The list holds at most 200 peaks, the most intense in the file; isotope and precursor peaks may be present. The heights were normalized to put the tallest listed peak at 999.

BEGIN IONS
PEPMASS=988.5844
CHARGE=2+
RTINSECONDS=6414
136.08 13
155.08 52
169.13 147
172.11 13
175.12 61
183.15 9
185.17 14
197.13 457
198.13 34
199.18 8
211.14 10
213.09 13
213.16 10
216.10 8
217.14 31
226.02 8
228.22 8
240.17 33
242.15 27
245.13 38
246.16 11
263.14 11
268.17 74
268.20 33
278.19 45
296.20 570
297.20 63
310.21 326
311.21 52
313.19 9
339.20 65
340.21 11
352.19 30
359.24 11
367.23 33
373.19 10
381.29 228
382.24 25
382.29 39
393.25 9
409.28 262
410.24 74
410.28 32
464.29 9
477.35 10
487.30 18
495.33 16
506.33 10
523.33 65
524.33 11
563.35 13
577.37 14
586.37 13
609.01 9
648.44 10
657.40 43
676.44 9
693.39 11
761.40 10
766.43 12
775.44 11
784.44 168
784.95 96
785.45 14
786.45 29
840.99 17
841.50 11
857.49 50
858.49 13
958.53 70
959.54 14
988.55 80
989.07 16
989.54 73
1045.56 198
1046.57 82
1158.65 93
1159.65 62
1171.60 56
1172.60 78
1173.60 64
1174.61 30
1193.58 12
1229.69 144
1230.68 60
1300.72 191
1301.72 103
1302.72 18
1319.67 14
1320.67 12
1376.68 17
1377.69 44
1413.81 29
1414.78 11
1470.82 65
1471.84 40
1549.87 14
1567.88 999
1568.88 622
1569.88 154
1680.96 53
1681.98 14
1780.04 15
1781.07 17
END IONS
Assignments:
ion	m/z
y(1)+	175.12
y(2)+	246.16
y(3)+	359.24
y(4)+	487.30
y(5)+	586.37
y(6)+	657.40
y(7)+	786.45
y(8)+	857.49
y(9)+	958.53
y(10)+	1045.56
y(11)+	1158.65
y(12)+	1229.69
y(13)+	1300.72
y(14)+	1413.81
y(15)+	1470.82
y(16)+	1567.88
y(16)++	784.44
y(17)+	1680.96
y(17)++	840.99
y(18)+	1780.04
b(2)+	197.13
b(3)+	296.20
b(4)+	409.28
b(5)+	506.33
b(6)+	563.35
b(7)+	676.44
y(16)-H2O+	1549.87
y(16)-H2O++	775.44
b(3)-H2O+	278.19
a(2)+	169.13
a(3)+	268.20
a(4)+	381.29
a(7)+	648.44
int. PG	155.08
int. IP-CO	183.15
int. VI-CO	185.17
int. IP	211.14
int. VI	213.16
int. QL	242.15
int. IPG	268.17
int. PVI	310.21
int. QLA	313.19
int. PGIA	339.20
int. VIPG	367.23
int. PGIAAL	523.33
int. PVIPGI	577.37
b(2)+ iso1	198.13
b(3)+ iso1	297.20
int. PVI iso1	311.21
int. PGIA iso1	340.21
a(4)+ iso1	382.29
b(4)+ iso1	410.28
int. PGIAAL iso1	524.33
y(16)++ iso1	784.95
y(16)++ iso2	785.45
y(17)++ iso1	841.50
y(9)+ iso1	959.54
y(10)+ iso1	1046.57
y(13)+ iso1	1301.72
y(13)+ iso2	1302.72
y(15)+ iso1	1471.84
y(16)+ iso1	1568.88
y(16)+ iso2	1569.88
y(17)+ iso1	1681.98
Suggested sequence: VPVIPGIAALSTAEAVQLAR
Estimated confidence: 99%
Modified residues: none | Cleavages seen: 18 of 19 | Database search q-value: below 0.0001 | Protein's organism: Myxococcus xanthus | Measured neutral mass: 1975.154 Da

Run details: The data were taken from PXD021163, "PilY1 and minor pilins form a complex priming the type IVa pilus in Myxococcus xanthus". The material is from Myxococcus xanthus DK 1622. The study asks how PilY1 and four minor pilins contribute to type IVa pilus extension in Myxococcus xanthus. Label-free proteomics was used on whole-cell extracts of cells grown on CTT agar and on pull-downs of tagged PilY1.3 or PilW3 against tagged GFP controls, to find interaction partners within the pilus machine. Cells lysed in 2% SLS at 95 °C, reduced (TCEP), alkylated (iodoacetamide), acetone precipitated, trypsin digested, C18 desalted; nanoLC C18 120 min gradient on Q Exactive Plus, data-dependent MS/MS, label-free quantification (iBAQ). Sample details: strain: DK1622 derivative. Digestion enzyme: trypsin.